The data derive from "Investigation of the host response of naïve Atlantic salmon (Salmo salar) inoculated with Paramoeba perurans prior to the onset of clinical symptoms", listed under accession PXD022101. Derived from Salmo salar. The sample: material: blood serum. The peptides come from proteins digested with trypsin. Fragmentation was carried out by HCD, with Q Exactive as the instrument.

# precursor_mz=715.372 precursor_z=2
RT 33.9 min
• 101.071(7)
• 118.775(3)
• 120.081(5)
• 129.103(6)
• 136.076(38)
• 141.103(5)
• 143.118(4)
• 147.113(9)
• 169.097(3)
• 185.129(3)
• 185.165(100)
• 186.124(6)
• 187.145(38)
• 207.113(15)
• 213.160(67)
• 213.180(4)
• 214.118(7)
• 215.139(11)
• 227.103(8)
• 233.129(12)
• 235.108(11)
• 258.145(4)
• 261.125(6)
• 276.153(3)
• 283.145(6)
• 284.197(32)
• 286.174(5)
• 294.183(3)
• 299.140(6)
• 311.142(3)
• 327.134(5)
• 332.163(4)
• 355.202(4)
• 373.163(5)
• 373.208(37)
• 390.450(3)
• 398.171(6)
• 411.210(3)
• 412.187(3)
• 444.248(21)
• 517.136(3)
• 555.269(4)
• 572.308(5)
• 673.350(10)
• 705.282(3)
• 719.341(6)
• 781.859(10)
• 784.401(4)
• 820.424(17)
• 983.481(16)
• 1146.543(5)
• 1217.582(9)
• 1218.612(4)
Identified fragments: 147.11 [y1 +K]; 276.15 [y2 +E]; 373.21 [y3 +P]; 444.25 [y4 +A]; 572.31 [y5 +Q]; 673.35 [y6 +T]; 820.42 [y7 +F]; 983.48 [y8 +Y]; 1146.54 [y9 +Y]; 1217.58 [y10 +A]; 213.16 [b2 +LV]; 284.20 [b3 +A]; 129.10 [y1-H2O]; 258.15 [y2-H2O]; 355.20 [y3-H2O]; 555.27 [y5-NH3]; 185.17 [a2]; 141.10 [int(AP-CO)]; 169.10 [int(AP)]; 207.11 [int(AY-CO)]; 227.10 [int(PE)]; 235.11 [int(AY)]; 283.15 [int(YF-CO)]; 299.14 [int(YY-CO)]; 311.14 [int(YF)]; 327.13 [int(YY)]; 398.17 [int(AYY)]; 412.19 [int(YFT)]; 101.07 [Imm-Q]; 120.08 [Imm-F]; 136.08 [Imm-Y]
Hits:
1. LVAYYFTQAPEK 0.99
Modified residues: none | Calculated mass: 1428.7289 Da | Share of listed intensity explained: 76% | Neutral mass: 1428.729 Da